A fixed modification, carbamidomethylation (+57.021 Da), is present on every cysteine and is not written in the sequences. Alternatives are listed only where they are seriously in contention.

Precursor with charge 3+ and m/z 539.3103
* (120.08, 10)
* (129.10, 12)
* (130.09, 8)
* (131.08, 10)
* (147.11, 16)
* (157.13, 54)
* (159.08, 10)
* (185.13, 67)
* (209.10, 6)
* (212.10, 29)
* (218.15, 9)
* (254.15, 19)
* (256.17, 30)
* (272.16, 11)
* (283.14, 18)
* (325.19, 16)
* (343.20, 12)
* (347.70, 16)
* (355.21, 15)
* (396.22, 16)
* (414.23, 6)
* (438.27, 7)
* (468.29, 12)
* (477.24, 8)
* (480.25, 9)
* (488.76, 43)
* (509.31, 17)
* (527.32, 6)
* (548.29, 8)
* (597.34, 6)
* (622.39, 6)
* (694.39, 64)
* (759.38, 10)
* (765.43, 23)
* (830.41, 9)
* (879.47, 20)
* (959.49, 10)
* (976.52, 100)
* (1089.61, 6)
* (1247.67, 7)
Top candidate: IAALGTLPNAPELHAK
Confidence in the match: confident
PTMs: none
Formula: C73H122N20O21
Precursor mass error: -0.2 ppm
Matched intensity: 94%
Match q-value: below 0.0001
Order not fixed by the main ion series: I1-A2, G5-T6
Fragment annotation: y9+ (976.52), b2+ (185.13), y6+ (694.39), a2+ (157.13), y9++ (488.76), b3+ (256.17), PN internal (212.10), y7+ (765.43), y8+ (879.47), LGT-H2O internal (254.15), PNA internal (283.14), b6-H2O+ (509.31), y1+ (147.11), y6++ (347.70), LPN internal (325.19), LPNA internal (396.22), y3+ (355.21), y4+ (468.29), y1-H2O+ (129.10), ALGT internal (343.20), LGT internal (272.16), y9-NH3+ (959.49), GT internal (159.08), GT-CO internal (131.08), y9-NH3++ (480.25), y2+ (218.15), y1-NH3+ (130.09), PELH internal (477.24), PELHA internal (548.29), y12+ (1247.67), b6+ (527.32), y5+ (597.34), y10+ (1089.61), HA internal (209.10), b7-H2O+ (622.39)

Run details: The sample was obtained from Trichoplusia ni. Conditions of this sample: strain: High Five cells; material: purified recombinant human UBR4/KCMF1/CALM1 complex with copurified insect proteins; extract: HisTrap affinity and size-exclusion purification. Protein cleavage by trypsin. MS instrument: Orbitrap Exploris 480 | fragmentation: HCD.